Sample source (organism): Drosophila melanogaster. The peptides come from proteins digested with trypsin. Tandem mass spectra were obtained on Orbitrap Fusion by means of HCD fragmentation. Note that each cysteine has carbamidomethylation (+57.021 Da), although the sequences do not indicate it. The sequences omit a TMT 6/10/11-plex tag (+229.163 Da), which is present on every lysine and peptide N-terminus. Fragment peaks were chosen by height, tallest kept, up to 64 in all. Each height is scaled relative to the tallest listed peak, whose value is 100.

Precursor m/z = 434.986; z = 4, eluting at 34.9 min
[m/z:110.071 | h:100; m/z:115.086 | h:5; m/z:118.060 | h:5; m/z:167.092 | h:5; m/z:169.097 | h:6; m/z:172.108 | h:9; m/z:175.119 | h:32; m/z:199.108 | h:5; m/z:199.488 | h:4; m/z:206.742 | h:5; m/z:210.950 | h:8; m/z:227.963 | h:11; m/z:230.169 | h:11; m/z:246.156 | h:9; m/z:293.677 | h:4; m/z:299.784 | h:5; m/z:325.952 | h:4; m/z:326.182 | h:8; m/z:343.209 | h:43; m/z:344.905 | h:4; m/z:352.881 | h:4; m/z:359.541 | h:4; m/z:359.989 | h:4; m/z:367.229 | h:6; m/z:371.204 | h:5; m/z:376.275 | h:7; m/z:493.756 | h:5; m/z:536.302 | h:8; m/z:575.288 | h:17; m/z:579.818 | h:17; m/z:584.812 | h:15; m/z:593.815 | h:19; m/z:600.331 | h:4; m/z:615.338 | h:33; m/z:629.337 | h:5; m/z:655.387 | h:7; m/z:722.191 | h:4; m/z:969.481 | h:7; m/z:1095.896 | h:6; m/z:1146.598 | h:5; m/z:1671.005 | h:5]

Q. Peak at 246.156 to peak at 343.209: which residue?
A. The separation is 97.053, consistent with proline (P) at residue mass 97.053.

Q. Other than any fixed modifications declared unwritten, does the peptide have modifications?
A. Modifications to report: none.

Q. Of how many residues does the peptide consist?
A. Length: 14 residues.

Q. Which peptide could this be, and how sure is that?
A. TEDGRPTLSAHPAR
Probability correct: 0.99
Other possibilities: nothing close

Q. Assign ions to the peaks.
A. {"imm(H)": 110.071, "PA internal": 169.097, "y3 2+": 172.108, "y1": 175.119, "PT internal": 199.108, "intact tag": 230.169, "y2": 246.156, "y3-NH3": 326.182, "y3": 343.209, "b7 2+": 493.756, "b3": 575.288, "b9-H2O 2+": 584.812, "b9 2+": 593.815, "b10 2+": 629.337, "b7-NH3": 969.481}

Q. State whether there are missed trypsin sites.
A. No missed sites.